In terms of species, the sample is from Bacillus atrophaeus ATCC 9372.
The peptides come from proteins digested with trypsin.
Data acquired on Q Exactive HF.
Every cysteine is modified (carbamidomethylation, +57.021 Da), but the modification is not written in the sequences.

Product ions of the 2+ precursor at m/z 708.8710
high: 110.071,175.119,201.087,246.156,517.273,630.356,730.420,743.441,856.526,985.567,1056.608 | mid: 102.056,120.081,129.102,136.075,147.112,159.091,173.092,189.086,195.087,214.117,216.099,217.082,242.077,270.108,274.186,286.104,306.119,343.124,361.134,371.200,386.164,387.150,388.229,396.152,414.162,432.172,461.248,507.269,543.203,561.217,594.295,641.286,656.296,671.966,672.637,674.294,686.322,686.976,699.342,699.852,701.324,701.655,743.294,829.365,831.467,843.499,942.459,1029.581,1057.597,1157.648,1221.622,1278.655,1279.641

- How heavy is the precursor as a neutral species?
  1415.727 Da, the result of (m/z minus 1.00728) times 2.

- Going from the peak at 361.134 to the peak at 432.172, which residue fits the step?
  The gap comes to 71.038. The residue that fits is alanine (A), residue mass 71.037.

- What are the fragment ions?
  Imm-E (102.06), int. TA (173.09), y1 (175.12), int. DT-CO (189.09), int. AE (201.09), int. NV (214.12), int. DT (217.08), b3-H2O (242.08), y2 (274.19), b4-H2O (343.12), b4 (361.13), y3-NH3 (371.20), y3 (388.23), b5-H2O (414.16), b5 (432.17), y4 (517.27), b6-H2O (543.20), b6 (561.22), y5 (630.36), b7-H2O (656.30), b7 (674.29), y6 (743.44), y7 (856.53), y8 (985.57), y9 (1056.61), y10 (1157.65)

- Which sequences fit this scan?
  1) GSDTAEILLENVR, secure

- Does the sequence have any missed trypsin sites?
  No.

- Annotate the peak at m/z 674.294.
  The peak at m/z 674.294 is b7: the first 7 residues (GSDTAEI), charge 1+.

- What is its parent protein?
  Acyl-CoA dehydrogenase, short-chain specific (BATR1942_07185, A0ABM5LX68), residues 207 to 219.